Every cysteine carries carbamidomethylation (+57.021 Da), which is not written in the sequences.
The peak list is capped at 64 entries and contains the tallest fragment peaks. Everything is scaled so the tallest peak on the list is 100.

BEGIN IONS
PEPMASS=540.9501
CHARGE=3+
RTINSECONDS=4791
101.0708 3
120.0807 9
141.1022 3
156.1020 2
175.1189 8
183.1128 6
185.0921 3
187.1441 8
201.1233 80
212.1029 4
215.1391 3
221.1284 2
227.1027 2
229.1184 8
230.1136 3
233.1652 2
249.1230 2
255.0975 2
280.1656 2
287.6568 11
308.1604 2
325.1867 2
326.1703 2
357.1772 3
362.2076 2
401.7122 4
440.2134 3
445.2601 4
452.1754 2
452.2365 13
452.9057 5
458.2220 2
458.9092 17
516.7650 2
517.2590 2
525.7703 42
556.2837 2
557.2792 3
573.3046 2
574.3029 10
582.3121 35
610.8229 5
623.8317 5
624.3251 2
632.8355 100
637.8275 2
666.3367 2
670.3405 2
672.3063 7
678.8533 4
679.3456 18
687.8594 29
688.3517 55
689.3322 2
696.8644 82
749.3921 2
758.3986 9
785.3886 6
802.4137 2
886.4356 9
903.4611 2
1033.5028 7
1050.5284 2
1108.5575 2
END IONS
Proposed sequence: DLQTLFTLDENRR
Est. probability: 0.99
Calculated mass: 1619.8267 Da; Precursor error: +1.1 ppm; Intensity explained: 85%; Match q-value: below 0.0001; Neutral mass: 1619.828 Da
Peak assignments: 175.12 is y1 +R, 445.26 is y3 +NR, 574.30 is y4 +E, 287.66 is y4++, 689.33 is y5 +D, 802.41 is y6 +L, 401.71 is y6++, 903.46 is y7 +T, 452.24 is y7++, 1050.53 is y8 +F, 525.77 is y8++, 582.31 is y9++ +L, 632.84 is y10++ +T, 696.86 is y11++ +Q, 229.12 is b2 +DL, 357.18 is b3 +Q, 458.22 is b4 +T, 557.28 is y4-NH3, 672.31 is y5-NH3, 785.39 is y6-NH3, 886.44 is y7-NH3, 1033.50 is y8-NH3, 516.77 is y8-H2O++, 517.26 is y8-NH3++, 573.30 is y9-H2O++, 623.83 is y10-H2O++, 624.33 is y10-NH3++, 687.86 is y11-H2O++, 688.35 is y11-NH3++, 440.21 is b4-H2O, 201.12 is a2, 187.14 is internal TL-CO, 212.10 is internal QT-H2O, 215.14 is internal TL, 221.13 is internal FT-CO, 230.11 is internal QT, 249.12 is internal FT, 362.21 is internal TLF, 101.07 is immonium Q, 120.08 is immonium F

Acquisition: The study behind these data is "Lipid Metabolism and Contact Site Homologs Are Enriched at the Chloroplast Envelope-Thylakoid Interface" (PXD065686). Derived from Lathyrus oleraceus. Sample details: material: chloroplast membrane fraction; extract: sucrose gradient membrane fraction, in-gel tryptic digest. The peptides result from digestion with trypsin. Run on Orbitrap Eclipse.